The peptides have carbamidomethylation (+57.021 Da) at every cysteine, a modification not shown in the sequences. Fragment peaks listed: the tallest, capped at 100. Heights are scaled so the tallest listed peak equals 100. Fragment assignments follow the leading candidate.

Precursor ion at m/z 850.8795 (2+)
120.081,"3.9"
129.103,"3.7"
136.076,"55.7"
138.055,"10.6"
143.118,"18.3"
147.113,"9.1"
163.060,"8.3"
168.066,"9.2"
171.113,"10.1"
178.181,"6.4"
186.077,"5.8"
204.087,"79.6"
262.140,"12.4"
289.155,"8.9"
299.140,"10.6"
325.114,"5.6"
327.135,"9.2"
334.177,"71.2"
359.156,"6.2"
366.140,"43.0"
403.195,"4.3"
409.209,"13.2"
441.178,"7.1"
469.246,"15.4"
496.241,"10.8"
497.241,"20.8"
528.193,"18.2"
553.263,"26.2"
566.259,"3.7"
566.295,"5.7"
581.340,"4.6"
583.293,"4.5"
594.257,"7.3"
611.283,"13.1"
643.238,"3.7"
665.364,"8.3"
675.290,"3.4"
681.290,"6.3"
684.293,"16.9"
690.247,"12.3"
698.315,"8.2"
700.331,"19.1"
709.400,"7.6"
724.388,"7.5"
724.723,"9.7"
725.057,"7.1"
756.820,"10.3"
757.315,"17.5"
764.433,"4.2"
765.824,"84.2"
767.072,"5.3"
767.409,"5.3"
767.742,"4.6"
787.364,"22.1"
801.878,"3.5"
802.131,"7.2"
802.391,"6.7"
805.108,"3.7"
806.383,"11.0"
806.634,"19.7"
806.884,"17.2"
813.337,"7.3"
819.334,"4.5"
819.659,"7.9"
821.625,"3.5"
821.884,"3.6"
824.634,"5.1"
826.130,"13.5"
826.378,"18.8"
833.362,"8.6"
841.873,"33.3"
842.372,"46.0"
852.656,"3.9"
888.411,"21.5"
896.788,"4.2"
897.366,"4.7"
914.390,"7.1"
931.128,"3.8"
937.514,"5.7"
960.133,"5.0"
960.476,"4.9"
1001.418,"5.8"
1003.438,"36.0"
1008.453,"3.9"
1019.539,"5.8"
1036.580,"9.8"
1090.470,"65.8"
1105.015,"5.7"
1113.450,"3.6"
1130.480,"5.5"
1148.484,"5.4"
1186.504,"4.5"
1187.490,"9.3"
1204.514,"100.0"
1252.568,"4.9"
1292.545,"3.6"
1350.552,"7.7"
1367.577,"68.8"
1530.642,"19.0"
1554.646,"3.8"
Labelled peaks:
120.081 → Imm-F
129.103 → y1-H2O
136.076 → Imm-Y
143.118 → a2
147.113 → y1
171.113 → b2
262.140 → y2
299.140 → internal YY-CO
327.135 → internal YY
334.177 → b3
409.209 → y3
441.178 → internal YYN
469.246 → a4
496.241 → y4
497.241 → b4
553.263 → y5
583.293 → a5
594.257 → b5-NH3
611.283 → b5
675.290 → y12-H2O 2+
681.290 → b6-NH3
684.293 → y12 2+
698.315 → b6
700.331 → y6
756.820 → y13-H2O 2+
757.315 → y13-NH3 2+
765.824 → y13 2+
787.364 → y7
813.337 → b7
841.873 → precursor-H2O 2+
842.372 → precursor-NH3 2+
888.411 → y8
897.366 → b8-NH3
914.390 → b8
1001.418 → b9
1003.438 → y9
1090.470 → y10
1130.480 → b10-H2O
1148.484 → b10
1186.504 → y11-H2O
1204.514 → y11
1292.545 → b12
1350.552 → y12-NH3
1367.577 → y12
1530.642 → y13
1554.646 → b14
Possible sequences:
1) GIYYNSDTSFGSFDK - 0.99
Elemental formula: C77H105N17O27 | Error: +4.6 ppm | Explained intensity: 66% | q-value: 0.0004 | Precursor neutral mass: 1699.744 Da | Specificity: one end was not made by the enzyme

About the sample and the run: Proteins were digested with trypsin. The fragmentation method was HCD, and the measurements were made on Orbitrap Fusion Lumos.